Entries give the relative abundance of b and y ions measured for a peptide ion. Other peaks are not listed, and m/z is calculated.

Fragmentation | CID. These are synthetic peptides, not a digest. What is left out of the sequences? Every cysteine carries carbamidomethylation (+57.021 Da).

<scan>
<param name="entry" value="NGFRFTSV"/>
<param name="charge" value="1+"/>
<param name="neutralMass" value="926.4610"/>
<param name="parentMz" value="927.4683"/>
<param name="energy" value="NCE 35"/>
<peaks>
<Peak mz="475.2412" intensity="100" annotation="b4"/>
<Peak mz="810.3893" intensity="73" annotation="b7"/>
<Peak mz="319.1401" intensity="30" annotation="b3"/>
<Peak mz="723.3573" intensity="27" annotation="b6"/>
<Peak mz="813.4254" intensity="26" annotation="y7"/>
<Peak mz="622.3096" intensity="22" annotation="b5"/>
<Peak mz="756.4039" intensity="22" annotation="y6"/>
<Peak mz="609.3355" intensity="21" annotation="y5"/>
<Peak mz="453.2344" intensity="2" annotation="y4"/>
<Peak mz="306.1660" intensity="1" annotation="y3"/>
</peaks>
</scan>

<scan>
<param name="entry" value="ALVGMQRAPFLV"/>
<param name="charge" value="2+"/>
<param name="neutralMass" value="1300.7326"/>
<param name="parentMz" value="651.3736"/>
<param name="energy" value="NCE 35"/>
<peaks>
<Peak mz="592.8340" intensity="100" annotation="b11(2+)"/>
<Peak mz="827.4556" intensity="63" annotation="b8"/>
<Peak mz="475.2915" intensity="44" annotation="y4"/>
<Peak mz="536.2921" intensity="31" annotation="b10(2+)"/>
<Peak mz="559.3130" intensity="30" annotation="y10(2+)"/>
<Peak mz="1071.5768" intensity="19" annotation="b10"/>
<Peak mz="1018.5502" intensity="14" annotation="y9"/>
<Peak mz="756.4185" intensity="13" annotation="b7"/>
<Peak mz="546.3286" intensity="13" annotation="y5"/>
<Peak mz="830.4883" intensity="11" annotation="y7"/>
<Peak mz="702.4297" intensity="9" annotation="y6"/>
<Peak mz="472.2588" intensity="6" annotation="b5"/>
<Peak mz="600.3174" intensity="5" annotation="b6"/>
<Peak mz="509.7787" intensity="4" annotation="y9(2+)"/>
<Peak mz="231.1703" intensity="4" annotation="y2"/>
<Peak mz="961.5288" intensity="3" annotation="y8"/>
<Peak mz="1117.6187" intensity="3" annotation="y10"/>
<Peak mz="481.2680" intensity="3" annotation="y8(2+)"/>
<Peak mz="462.7578" intensity="2" annotation="b9(2+)"/>
<Peak mz="284.1969" intensity="2" annotation="b3"/>
<Peak mz="1184.6609" intensity="2" annotation="b11"/>
<Peak mz="341.2183" intensity="2" annotation="b4"/>
<Peak mz="378.2387" intensity="1" annotation="y3"/>
<Peak mz="378.7129" intensity="1" annotation="b7(2+)"/>
<Peak mz="414.2314" intensity="1" annotation="b8(2+)"/>
<Peak mz="924.5084" intensity="1" annotation="b9"/>
<Peak mz="185.1284" intensity="1" annotation="b2"/>
</peaks>
</scan>

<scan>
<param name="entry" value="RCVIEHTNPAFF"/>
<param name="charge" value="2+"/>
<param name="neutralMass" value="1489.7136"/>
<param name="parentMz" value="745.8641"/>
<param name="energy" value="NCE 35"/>
<peaks>
<Peak mz="589.7904" intensity="100" annotation="b10(2+)"/>
<Peak mz="663.3246" intensity="64" annotation="b11(2+)"/>
<Peak mz="1010.4836" intensity="48" annotation="b8"/>
<Peak mz="505.7455" intensity="24" annotation="b8(2+)"/>
<Peak mz="554.2719" intensity="23" annotation="b9(2+)"/>
<Peak mz="481.2445" intensity="22" annotation="y4"/>
<Peak mz="658.3341" intensity="12" annotation="b5"/>
<Peak mz="896.4407" intensity="10" annotation="b7"/>
<Peak mz="795.3930" intensity="10" annotation="b6"/>
<Peak mz="313.1547" intensity="8" annotation="y2"/>
<Peak mz="833.3940" intensity="7" annotation="y7"/>
<Peak mz="529.2915" intensity="7" annotation="b4"/>
<Peak mz="962.4366" intensity="4" annotation="y8"/>
<Peak mz="595.2875" intensity="3" annotation="y5"/>
<Peak mz="448.7240" intensity="2" annotation="b7(2+)"/>
<Peak mz="696.3351" intensity="2" annotation="y6"/>
<Peak mz="1178.5735" intensity="2" annotation="b10"/>
<Peak mz="667.8135" intensity="2" annotation="y11(2+)"/>
<Peak mz="384.1918" intensity="1" annotation="y3"/>
<Peak mz="1075.5208" intensity="1" annotation="y9"/>
<Peak mz="317.1390" intensity="1" annotation="b2"/>
<Peak mz="416.2075" intensity="1" annotation="b3"/>
<Peak mz="587.7982" intensity="1" annotation="y10(2+)"/>
<Peak mz="398.2001" intensity="1" annotation="b6(2+)"/>
<Peak mz="417.2007" intensity="1" annotation="y7(2+)"/>
<Peak mz="1174.5891" intensity="1" annotation="y10"/>
<Peak mz="1334.6198" intensity="1" annotation="y11"/>
<Peak mz="538.2640" intensity="1" annotation="y9(2+)"/>
<Peak mz="1107.5364" intensity="1" annotation="b9"/>
<Peak mz="1325.6420" intensity="1" annotation="b11"/>
</peaks>
</scan>

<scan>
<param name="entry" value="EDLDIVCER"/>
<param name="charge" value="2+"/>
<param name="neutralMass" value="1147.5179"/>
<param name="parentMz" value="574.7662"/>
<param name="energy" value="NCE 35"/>
<peaks>
<Peak mz="563.2606" intensity="100" annotation="y4"/>
<Peak mz="464.1922" intensity="72" annotation="y3"/>
<Peak mz="676.3447" intensity="21" annotation="y5"/>
<Peak mz="791.3716" intensity="20" annotation="y6"/>
<Peak mz="586.2719" intensity="12" annotation="b5"/>
<Peak mz="685.3403" intensity="11" annotation="b6"/>
<Peak mz="510.2449" intensity="9" annotation="y8(2+)"/>
<Peak mz="304.1616" intensity="7" annotation="y2"/>
<Peak mz="904.4557" intensity="7" annotation="y7"/>
<Peak mz="473.1878" intensity="7" annotation="b4"/>
<Peak mz="452.7315" intensity="5" annotation="y7(2+)"/>
<Peak mz="245.0768" intensity="4" annotation="b2"/>
<Peak mz="358.1609" intensity="4" annotation="b3"/>
<Peak mz="175.1190" intensity="3" annotation="y1"/>
<Peak mz="974.4135" intensity="2" annotation="b8"/>
<Peak mz="845.3710" intensity="2" annotation="b7"/>
<Peak mz="396.1895" intensity="1" annotation="y6(2+)"/>
<Peak mz="1019.4826" intensity="1" annotation="y8"/>
<Peak mz="338.6760" intensity="1" annotation="y5(2+)"/>
<Peak mz="282.1339" intensity="1" annotation="y4(2+)"/>
</peaks>
</scan>

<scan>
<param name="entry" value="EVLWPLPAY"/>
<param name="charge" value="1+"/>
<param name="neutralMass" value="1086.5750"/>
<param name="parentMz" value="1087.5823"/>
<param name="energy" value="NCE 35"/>
<peaks>
<Peak mz="560.3079" intensity="100" annotation="y5"/>
<Peak mz="738.4185" intensity="67" annotation="b6"/>
<Peak mz="746.3872" intensity="45" annotation="y6"/>
<Peak mz="350.1711" intensity="30" annotation="y3"/>
<Peak mz="906.5084" intensity="28" annotation="b8"/>
<Peak mz="859.4713" intensity="14" annotation="y7"/>
<Peak mz="528.2817" intensity="12" annotation="b4"/>
<Peak mz="625.3344" intensity="6" annotation="b5"/>
<Peak mz="463.2551" intensity="2" annotation="y4"/>
<Peak mz="835.4713" intensity="2" annotation="b7"/>
<Peak mz="342.2024" intensity="2" annotation="b3"/>
<Peak mz="958.5397" intensity="1" annotation="y8"/>
</peaks>
</scan>

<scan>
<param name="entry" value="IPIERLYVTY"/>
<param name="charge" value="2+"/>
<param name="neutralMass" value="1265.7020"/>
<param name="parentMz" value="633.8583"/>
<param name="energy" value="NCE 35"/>
<peaks>
<Peak mz="577.3162" intensity="100" annotation="y9(2+)"/>
<Peak mz="984.5877" intensity="94" annotation="b8"/>
<Peak mz="283.1288" intensity="66" annotation="y2"/>
<Peak mz="543.3213" intensity="42" annotation="b9(2+)"/>
<Peak mz="885.5193" intensity="39" annotation="b7"/>
<Peak mz="1056.5724" intensity="24" annotation="y8"/>
<Peak mz="1085.6354" intensity="17" annotation="b9"/>
<Peak mz="722.4559" intensity="16" annotation="b6"/>
<Peak mz="1153.6252" intensity="15" annotation="y9"/>
<Peak mz="943.4883" intensity="14" annotation="y7"/>
<Peak mz="492.7975" intensity="13" annotation="b8(2+)"/>
<Peak mz="609.3719" intensity="12" annotation="b5"/>
<Peak mz="382.1973" intensity="9" annotation="y3"/>
<Peak mz="814.4457" intensity="7" annotation="y6"/>
<Peak mz="182.0812" intensity="6" annotation="y1"/>
<Peak mz="545.2606" intensity="6" annotation="y4"/>
<Peak mz="443.2633" intensity="5" annotation="b7(2+)"/>
<Peak mz="211.1441" intensity="5" annotation="b2"/>
<Peak mz="453.2708" intensity="4" annotation="b4"/>
<Peak mz="324.2282" intensity="2" annotation="b3"/>
<Peak mz="658.3447" intensity="1" annotation="y5"/>
<Peak mz="305.1896" intensity="1" annotation="b5(2+)"/>
<Peak mz="472.2478" intensity="1" annotation="y7(2+)"/>
</peaks>
</scan>

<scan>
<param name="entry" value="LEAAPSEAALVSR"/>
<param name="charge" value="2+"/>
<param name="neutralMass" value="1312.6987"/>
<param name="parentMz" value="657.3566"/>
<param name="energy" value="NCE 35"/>
<peaks>
<Peak mz="929.5051" intensity="100" annotation="y9"/>
<Peak mz="465.2562" intensity="20" annotation="y9(2+)"/>
<Peak mz="385.2082" intensity="17" annotation="b4"/>
<Peak mz="1071.5793" intensity="16" annotation="y11"/>
<Peak mz="314.1711" intensity="13" annotation="b3"/>
<Peak mz="243.1339" intensity="10" annotation="b2"/>
<Peak mz="1000.5422" intensity="8" annotation="y10"/>
<Peak mz="616.3777" intensity="8" annotation="y6"/>
<Peak mz="536.2933" intensity="7" annotation="y11(2+)"/>
<Peak mz="500.7747" intensity="6" annotation="y10(2+)"/>
<Peak mz="1052.5623" intensity="5" annotation="b11"/>
<Peak mz="745.4203" intensity="4" annotation="y7"/>
<Peak mz="545.3406" intensity="3" annotation="y5"/>
<Peak mz="698.3356" intensity="3" annotation="b7"/>
<Peak mz="832.4523" intensity="3" annotation="y8"/>
<Peak mz="262.1510" intensity="3" annotation="y2"/>
<Peak mz="361.2194" intensity="3" annotation="y3"/>
<Peak mz="953.4938" intensity="3" annotation="b10"/>
<Peak mz="474.3035" intensity="2" annotation="y4"/>
<Peak mz="769.3727" intensity="2" annotation="b8"/>
<Peak mz="840.4098" intensity="2" annotation="b9"/>
<Peak mz="569.2930" intensity="2" annotation="b6"/>
<Peak mz="600.8146" intensity="1" annotation="y12(2+)"/>
<Peak mz="482.2609" intensity="1" annotation="b5"/>
<Peak mz="1139.5942" intensity="1" annotation="b12"/>
<Peak mz="1200.6219" intensity="1" annotation="y12"/>
<Peak mz="416.7298" intensity="1" annotation="y8(2+)"/>
<Peak mz="373.2138" intensity="1" annotation="y7(2+)"/>
</peaks>
</scan>

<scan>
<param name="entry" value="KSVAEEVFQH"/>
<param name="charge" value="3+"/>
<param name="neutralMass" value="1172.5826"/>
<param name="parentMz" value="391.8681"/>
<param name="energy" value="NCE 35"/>
<peaks>
<Peak mz="431.2037" intensity="100" annotation="y3"/>
<Peak mz="644.3250" intensity="48" annotation="b6"/>
<Peak mz="372.2003" intensity="32" annotation="b7(2+)"/>
<Peak mz="265.6397" intensity="27" annotation="y4(2+)"/>
<Peak mz="530.2722" intensity="23" annotation="y4"/>
<Peak mz="322.6661" intensity="21" annotation="b6(2+)"/>
<Peak mz="515.2824" intensity="16" annotation="b5"/>
<Peak mz="216.1055" intensity="15" annotation="y3(2+)"/>
<Peak mz="216.1343" intensity="15" annotation="b2"/>
<Peak mz="330.1610" intensity="7" annotation="y5(2+)"/>
<Peak mz="743.3934" intensity="6" annotation="b7"/>
<Peak mz="284.1353" intensity="5" annotation="y2"/>
<Peak mz="258.1448" intensity="5" annotation="b5(2+)"/>
<Peak mz="156.0768" intensity="5" annotation="y1"/>
<Peak mz="315.2027" intensity="5" annotation="b3"/>
<Peak mz="659.3148" intensity="4" annotation="y5"/>
<Peak mz="445.7346" intensity="3" annotation="b8(2+)"/>
<Peak mz="430.2009" intensity="2" annotation="y7(2+)"/>
<Peak mz="386.2398" intensity="1" annotation="b4"/>
<Peak mz="193.6235" intensity="1" annotation="b4(2+)"/>
<Peak mz="523.2511" intensity="1" annotation="y9(2+)"/>
<Peak mz="788.3574" intensity="1" annotation="y6"/>
<Peak mz="890.4618" intensity="1" annotation="b8"/>
<Peak mz="859.3945" intensity="1" annotation="y7"/>
<Peak mz="158.1050" intensity="1" annotation="b3(2+)"/>
</peaks>
</scan>

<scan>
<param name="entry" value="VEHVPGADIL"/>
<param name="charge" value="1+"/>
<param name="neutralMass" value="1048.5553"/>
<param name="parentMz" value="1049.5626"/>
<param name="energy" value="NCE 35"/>
<peaks>
<Peak mz="585.3243" intensity="100" annotation="y6"/>
<Peak mz="918.4680" intensity="30" annotation="b9"/>
<Peak mz="465.2456" intensity="12" annotation="b4"/>
<Peak mz="805.3839" intensity="12" annotation="b8"/>
<Peak mz="821.4516" intensity="11" annotation="y8"/>
<Peak mz="684.3926" intensity="11" annotation="y7"/>
<Peak mz="690.3569" intensity="8" annotation="b7"/>
<Peak mz="366.1772" intensity="6" annotation="b3"/>
<Peak mz="619.3198" intensity="1" annotation="b6"/>
<Peak mz="562.2984" intensity="1" annotation="b5"/>
<Peak mz="950.4942" intensity="1" annotation="y9"/>
<Peak mz="431.2500" intensity="1" annotation="y4"/>
<Peak mz="488.2715" intensity="1" annotation="y5"/>
<Peak mz="360.2129" intensity="1" annotation="y3"/>
</peaks>
</scan>

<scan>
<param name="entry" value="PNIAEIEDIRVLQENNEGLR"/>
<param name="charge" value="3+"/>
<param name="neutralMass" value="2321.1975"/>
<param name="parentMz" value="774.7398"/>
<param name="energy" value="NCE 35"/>
<peaks>
<Peak mz="999.5162" intensity="100" annotation="y17(2+)"/>
<Peak mz="720.8995" intensity="79" annotation="y12(2+)"/>
<Peak mz="1056.0582" intensity="71" annotation="y18(2+)"/>
<Peak mz="963.9976" intensity="68" annotation="y16(2+)"/>
<Peak mz="899.4763" intensity="48" annotation="y15(2+)"/>
<Peak mz="842.9343" intensity="41" annotation="y14(2+)"/>
<Peak mz="746.4119" intensity="27" annotation="b13(2+)"/>
<Peak mz="882.4203" intensity="23" annotation="b8"/>
<Peak mz="1113.0797" intensity="22" annotation="y19(2+)"/>
<Peak mz="325.1870" intensity="10" annotation="b3"/>
<Peak mz="525.2667" intensity="10" annotation="b5"/>
<Peak mz="959.4541" intensity="9" annotation="y8"/>
<Peak mz="625.8406" intensity="8" annotation="b11(2+)"/>
<Peak mz="702.3529" intensity="6" annotation="y6"/>
<Peak mz="664.3575" intensity="6" annotation="y11(2+)"/>
<Peak mz="396.2242" intensity="6" annotation="b4"/>
<Peak mz="1074.5502" intensity="6" annotation="b19(2+)"/>
<Peak mz="989.4974" intensity="5" annotation="b17(2+)"/>
<Peak mz="682.3826" intensity="5" annotation="b12(2+)"/>
<Peak mz="867.9547" intensity="5" annotation="b15(2+)"/>
<Peak mz="351.6801" intensity="5" annotation="y6(2+)"/>
<Peak mz="831.3955" intensity="5" annotation="y7"/>
<Peak mz="576.3064" intensity="5" annotation="b10(2+)"/>
<Peak mz="588.3100" intensity="5" annotation="y5"/>
<Peak mz="995.5044" intensity="5" annotation="b9"/>
<Peak mz="474.2671" intensity="5" annotation="y4"/>
<Peak mz="586.3069" intensity="5" annotation="y10(2+)"/>
<Peak mz="638.3508" intensity="4" annotation="b6"/>
<Peak mz="345.2245" intensity="4" annotation="y3"/>
<Peak mz="288.2030" intensity="4" annotation="y2"/>
<Peak mz="480.2307" intensity="4" annotation="y8(2+)"/>
<Peak mz="1171.6066" intensity="3" annotation="y10"/>
<Peak mz="767.3934" intensity="2" annotation="b7"/>
<Peak mz="924.9761" intensity="2" annotation="b16(2+)"/>
<Peak mz="1072.5382" intensity="2" annotation="y9"/>
<Peak mz="416.2014" intensity="1" annotation="y7(2+)"/>
<Peak mz="778.4130" intensity="1" annotation="y13(2+)"/>
<Peak mz="1151.6055" intensity="1" annotation="b10"/>
<Peak mz="1555.8187" intensity="1" annotation="y13"/>
</peaks>
</scan>